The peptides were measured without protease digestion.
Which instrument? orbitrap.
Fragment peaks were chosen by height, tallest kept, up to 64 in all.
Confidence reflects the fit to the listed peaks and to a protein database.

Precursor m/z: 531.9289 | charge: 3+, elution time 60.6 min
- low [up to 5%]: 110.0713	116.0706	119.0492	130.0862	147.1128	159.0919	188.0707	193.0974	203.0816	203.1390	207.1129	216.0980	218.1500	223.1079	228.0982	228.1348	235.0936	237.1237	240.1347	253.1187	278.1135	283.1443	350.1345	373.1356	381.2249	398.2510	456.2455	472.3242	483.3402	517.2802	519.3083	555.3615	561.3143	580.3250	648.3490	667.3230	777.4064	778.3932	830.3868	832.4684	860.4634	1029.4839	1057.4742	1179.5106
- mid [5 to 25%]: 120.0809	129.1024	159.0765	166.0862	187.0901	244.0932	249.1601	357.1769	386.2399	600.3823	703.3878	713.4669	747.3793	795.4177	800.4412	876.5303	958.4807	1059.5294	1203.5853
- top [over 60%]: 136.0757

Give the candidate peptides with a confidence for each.
GGYIGSTYFERCLK
Confidence: near certain, 99%
Also possible: nothing close

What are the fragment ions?
120.0809 immonium F, 129.1024 y1-18, 130.0862 y1-17, 136.0757 immonium Y, 147.1128 y1, 278.1135 b3, 519.3083 y4, 648.3490 y5, 777.4064 y6-18, 778.3932 y6-17, 795.4177 y6, 958.4807 y7, 1059.5294 y8, 1203.5853 y10

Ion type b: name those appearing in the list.
b3.

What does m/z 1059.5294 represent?
The peak at m/z 1059.5294 belongs to y8, i.e. the last 8 residues (TYFERCLK), charge 1+.

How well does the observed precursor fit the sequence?
Taking 531.9292 as the calculated m/z, the error equals -0.5 ppm.

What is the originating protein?
NEDD8-conjugating enzyme Ubc12 (UBE2M, P61081), residues 170 to 183.